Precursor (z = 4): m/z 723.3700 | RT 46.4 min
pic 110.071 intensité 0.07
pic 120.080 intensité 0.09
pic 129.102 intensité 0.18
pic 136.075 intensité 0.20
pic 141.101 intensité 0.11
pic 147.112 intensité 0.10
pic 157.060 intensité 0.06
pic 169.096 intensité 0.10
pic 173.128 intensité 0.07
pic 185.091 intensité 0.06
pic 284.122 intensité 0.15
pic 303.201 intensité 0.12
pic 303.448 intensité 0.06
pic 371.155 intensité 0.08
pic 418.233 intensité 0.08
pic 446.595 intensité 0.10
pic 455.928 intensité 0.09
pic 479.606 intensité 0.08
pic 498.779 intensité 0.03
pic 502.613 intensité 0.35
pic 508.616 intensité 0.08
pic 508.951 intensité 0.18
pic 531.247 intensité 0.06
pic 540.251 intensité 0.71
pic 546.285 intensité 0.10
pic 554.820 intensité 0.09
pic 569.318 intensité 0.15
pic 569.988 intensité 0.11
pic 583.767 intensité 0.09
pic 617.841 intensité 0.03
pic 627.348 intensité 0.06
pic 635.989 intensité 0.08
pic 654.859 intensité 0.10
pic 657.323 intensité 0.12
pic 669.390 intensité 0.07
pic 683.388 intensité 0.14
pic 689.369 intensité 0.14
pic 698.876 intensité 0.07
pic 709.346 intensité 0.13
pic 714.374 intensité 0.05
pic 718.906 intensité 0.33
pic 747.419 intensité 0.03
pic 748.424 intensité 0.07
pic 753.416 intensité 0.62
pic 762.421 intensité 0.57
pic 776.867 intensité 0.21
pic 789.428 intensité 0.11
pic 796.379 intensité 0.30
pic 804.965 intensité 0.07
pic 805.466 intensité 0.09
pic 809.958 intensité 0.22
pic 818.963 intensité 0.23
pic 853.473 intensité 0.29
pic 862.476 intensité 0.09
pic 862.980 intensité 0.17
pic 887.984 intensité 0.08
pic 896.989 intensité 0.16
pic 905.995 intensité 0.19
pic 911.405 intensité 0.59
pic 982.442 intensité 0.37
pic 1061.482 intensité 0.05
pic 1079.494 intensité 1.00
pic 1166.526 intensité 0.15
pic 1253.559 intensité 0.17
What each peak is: y1 +K (147.112); y3 +GV (303.201); y5 +NE (546.285); y6 +Y (709.346); y7 +S (796.379); y8 +D (911.405); y9 +A (982.442); y10 +P (1079.494); y10 2+ (540.251); y11 +S (1166.526); y11 2+ (583.767); y12 +S (1253.559); b11 2+ (554.820); b13 3+ +GS (418.233); b14 2+ +L (683.388); b14 3+ (455.928); b15 2+ +A (718.906); b15 3+ (479.606); b16 2+ +S (762.421); b16 3+ (508.616); b17 2+ +L (818.963); b18 2+ +S (862.476); b19 2+ +S (905.995); y1-H2O (129.102); y10-H2O (1061.482); y10-H2O 2+ (531.247); b13-H2O 2+ (617.841); b16-H2O 2+ (753.416); b17-H2O 2+ (809.958); b18-H2O 2+ (853.473); b19-H2O 2+ (896.989); internal-AP-CO (141.101); internal-AP (169.096); internal-SP (185.091); internal-PAD (284.122); internal-SPAD (371.155); immonium H (110.071); immonium Y (136.075); b16 3+ 13C (508.951); b18 2+ 13C (862.980)
Assignment: KPPRPGAPGHLGSLASLSSPADSYNEGVK as its M+1 isotope 0.90
PTMs: none
Species: Homo sapiens
Measured neutral mass: 2889.451 Da (M+1 peak)

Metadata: Source organism: Homo sapiens. Conditions of this sample: strain: HEK293; material: cells; method: SILAC labelling; fraction: 09. enzyme=trypsin. The technique used to fragment the peptides was HCD.